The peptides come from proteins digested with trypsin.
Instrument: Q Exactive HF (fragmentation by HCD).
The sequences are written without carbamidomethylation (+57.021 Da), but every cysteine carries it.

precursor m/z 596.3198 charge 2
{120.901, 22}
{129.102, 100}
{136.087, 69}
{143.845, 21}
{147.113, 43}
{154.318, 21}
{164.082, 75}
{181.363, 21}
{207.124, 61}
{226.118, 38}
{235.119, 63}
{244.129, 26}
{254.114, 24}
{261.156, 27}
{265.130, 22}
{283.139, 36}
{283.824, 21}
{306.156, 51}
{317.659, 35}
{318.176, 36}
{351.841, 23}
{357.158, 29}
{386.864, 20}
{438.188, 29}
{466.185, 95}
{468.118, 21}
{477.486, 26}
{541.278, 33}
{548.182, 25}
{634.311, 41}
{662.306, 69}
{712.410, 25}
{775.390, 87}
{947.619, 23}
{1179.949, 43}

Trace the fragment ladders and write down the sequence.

With a charge of 2+, the precursor at m/z 596.3198 amounts to 1190.625 Da as a neutral molecule.

The y-ion series, read from the C-terminus, with a start of 19.018 (water plus a proton):
y1 147.113: +128.095 = K
y2 261.156: +114.043 = N
y3 318.176: +57.020 = G
Whole peptide (MH+) minus the last y ion: 873.46 = residues left unassigned

b ladder, read from the N-terminal end, beginning with a proton (1.007):
b1 164.082: +163.075 = possibly Y
b2 235.119: +71.037 = A
b3 306.156: +71.037 = A
b4 466.185: +160.029 = C(+57.02)
b6 662.306: +196.121 = tentatively P + V, order unknown
b7 775.390: +113.084 = L/I

The complement of y 318.176 lies 99.07 from b 775.390: V

Sequence with mass gaps: <gap 163.075>AAC<gap 196.121>LVGNK. I and L are not distinguished.

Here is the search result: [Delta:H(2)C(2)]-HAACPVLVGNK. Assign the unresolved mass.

The gap of 163.075 is [Delta:H(2)C(2)]-H, calculated 163.075.
The gap of 196.121 is PV, calculated 196.121.
Calculated mass 1190.623 Da; observed 1190.625 Da.

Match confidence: 90%
Ion assignments:
147.113,y(1)
261.156,y(2)
318.176,y(3)
164.082,b(1)
235.119,b(2)
306.156,b(3)
466.185,b(4)
662.306,b(6)
775.390,b(7)
129.102,y(1)-H2O
244.129,y(2)-NH3
136.087,a(1)
207.124,a(2)
438.188,a(4)
634.311,a(6)
357.158,int. CPV